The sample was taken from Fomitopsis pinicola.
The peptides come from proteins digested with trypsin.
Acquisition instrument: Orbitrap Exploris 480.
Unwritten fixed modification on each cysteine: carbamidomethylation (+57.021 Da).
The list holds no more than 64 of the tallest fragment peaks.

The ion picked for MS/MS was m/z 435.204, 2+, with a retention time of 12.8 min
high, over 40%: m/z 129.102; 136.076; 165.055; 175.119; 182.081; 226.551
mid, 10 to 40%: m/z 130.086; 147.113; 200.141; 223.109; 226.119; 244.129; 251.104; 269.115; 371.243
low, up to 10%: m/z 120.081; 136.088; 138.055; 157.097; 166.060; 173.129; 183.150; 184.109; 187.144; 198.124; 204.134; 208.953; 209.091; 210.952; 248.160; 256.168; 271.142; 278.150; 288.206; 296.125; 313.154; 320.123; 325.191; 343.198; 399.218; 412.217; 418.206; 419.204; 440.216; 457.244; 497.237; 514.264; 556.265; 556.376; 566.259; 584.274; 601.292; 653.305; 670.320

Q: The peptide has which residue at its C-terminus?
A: Y, tyrosine.

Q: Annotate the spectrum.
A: 182.081 is y1 +Y, 269.115 is y2 +S, 244.129 is b2 +DK, 343.198 is b3 +V, 457.244 is b4 +N, 514.264 is b5 +G, 601.292 is b6 +S, 251.104 is y2-H2O, 226.119 is b2-H2O, 325.191 is b3-H2O, 440.216 is b4-NH3, 497.237 is b5-NH3, 584.274 is b6-NH3, 670.320 is b7-H2O, 271.142 is internal VNG, 136.076 is imm. Y

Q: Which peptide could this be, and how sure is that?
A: DKVNGSSY
P(correct): 99%
Competing matches: none close

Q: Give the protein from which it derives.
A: WW domain-containing protein (DAEQUDRAFT_763356, A0A165SE44, Daedalea quercina), residues 933 to 940; it is shared, with other genes numbering 1.

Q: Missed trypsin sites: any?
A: Yes, 1: after K2.

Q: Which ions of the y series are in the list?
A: y1 and y2.

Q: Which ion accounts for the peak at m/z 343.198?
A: The ion b3 gives the peak at m/z 343.198; it corresponds to the first 3 residues (DKV), charge 1+.